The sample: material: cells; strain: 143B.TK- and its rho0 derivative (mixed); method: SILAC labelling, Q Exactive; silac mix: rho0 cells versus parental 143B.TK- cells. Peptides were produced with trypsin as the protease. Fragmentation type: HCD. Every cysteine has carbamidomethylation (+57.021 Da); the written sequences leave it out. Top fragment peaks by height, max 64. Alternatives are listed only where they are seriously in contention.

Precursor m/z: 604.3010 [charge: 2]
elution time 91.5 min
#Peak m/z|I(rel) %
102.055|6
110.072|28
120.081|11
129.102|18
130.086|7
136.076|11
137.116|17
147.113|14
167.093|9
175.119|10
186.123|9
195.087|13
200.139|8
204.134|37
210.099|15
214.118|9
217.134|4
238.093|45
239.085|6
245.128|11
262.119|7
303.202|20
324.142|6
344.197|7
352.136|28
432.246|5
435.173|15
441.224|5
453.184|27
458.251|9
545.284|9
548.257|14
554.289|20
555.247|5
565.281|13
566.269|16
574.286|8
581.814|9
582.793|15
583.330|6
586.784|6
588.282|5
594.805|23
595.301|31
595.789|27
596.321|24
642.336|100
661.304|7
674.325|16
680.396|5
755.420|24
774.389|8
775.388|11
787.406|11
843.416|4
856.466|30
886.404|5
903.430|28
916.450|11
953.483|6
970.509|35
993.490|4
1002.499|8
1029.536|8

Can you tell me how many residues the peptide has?
Peptide length = 10 residues.

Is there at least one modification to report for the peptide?
Yes, the following: carbamylation on the N-terminus.

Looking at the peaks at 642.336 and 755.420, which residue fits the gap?
The peaks are 113.084 apart, matching leucine or isoleucine (L/I) with residue mass 113.084.

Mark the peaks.
642.336 (y5); 238.093 (b2); 970.509 (y8); 595.301 (precursor-H2O^2); 856.466 (y7); 352.136 (b3); 110.072 (immonium H); 453.184 (b4); 595.789 (precursor-NH3^2); 755.420 (y6); 554.289 (y9^2); 566.269 (b5); 210.099 (a2); 435.173 (b4-H2O); 548.257 (b5-H2O); 175.119 (y1); 458.251 (y3); 545.284 (y4); 324.142 (a3); 953.483 (y8-NH3); 441.224 (y3-NH3)

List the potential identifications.
(carb)-GHNTLPSPWR
ID confidence: confident
Next best: nothing close

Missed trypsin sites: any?
None.